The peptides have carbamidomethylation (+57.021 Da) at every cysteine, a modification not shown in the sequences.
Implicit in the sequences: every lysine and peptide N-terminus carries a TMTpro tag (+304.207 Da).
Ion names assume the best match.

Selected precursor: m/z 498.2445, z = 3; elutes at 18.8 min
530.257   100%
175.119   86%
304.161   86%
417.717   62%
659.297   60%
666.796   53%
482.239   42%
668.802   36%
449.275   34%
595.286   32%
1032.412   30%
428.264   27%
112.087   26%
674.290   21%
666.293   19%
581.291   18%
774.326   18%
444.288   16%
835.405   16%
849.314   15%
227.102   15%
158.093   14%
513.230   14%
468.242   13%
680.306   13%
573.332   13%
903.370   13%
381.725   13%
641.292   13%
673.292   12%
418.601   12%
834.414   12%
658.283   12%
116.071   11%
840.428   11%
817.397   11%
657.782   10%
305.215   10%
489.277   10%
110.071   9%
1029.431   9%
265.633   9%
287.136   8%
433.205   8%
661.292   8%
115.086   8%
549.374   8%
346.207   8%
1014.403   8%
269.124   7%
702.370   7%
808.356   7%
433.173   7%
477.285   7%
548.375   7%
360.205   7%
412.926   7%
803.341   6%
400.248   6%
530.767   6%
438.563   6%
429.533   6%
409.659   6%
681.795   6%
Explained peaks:
y1: 175.12
y2: 304.16
y3: 433.21
y4: 530.26
y4(2+): 265.63
y5: 659.30
y6: 774.33
y7: 903.37
y8: 1032.41
b3(2+): 360.21
b4(2+): 417.72
b5(2+): 482.24
b6(2+): 530.77
b7(2+): 595.29
y1-NH3: 158.09
y2-NH3: 287.14
y4-NH3: 513.23
y5-H2O: 641.29
y8-H2O: 1014.40
b2-NH3: 573.33
b3-NH3: 702.37
b4-NH3: 817.40
int. EP: 227.10
immonium R-NH3: 112.09
whole tag: 305.22
Best hit: REEDEPEER (very strong, 99%)
Molecular formula: C54[13C]7H98N16[15N]2O25 | Precursor mass error: -0.6 ppm | Explained intensity: 58% | Taxon: Homo sapiens | Observed mass: 1491.712 Da | Order not shown by the fragments: none

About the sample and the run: The sample under study is from Homo sapiens. Proteins were proteolysed with trypsin. The fragmentation method was HCD, and the measurements were made on Orbitrap Exploris 480.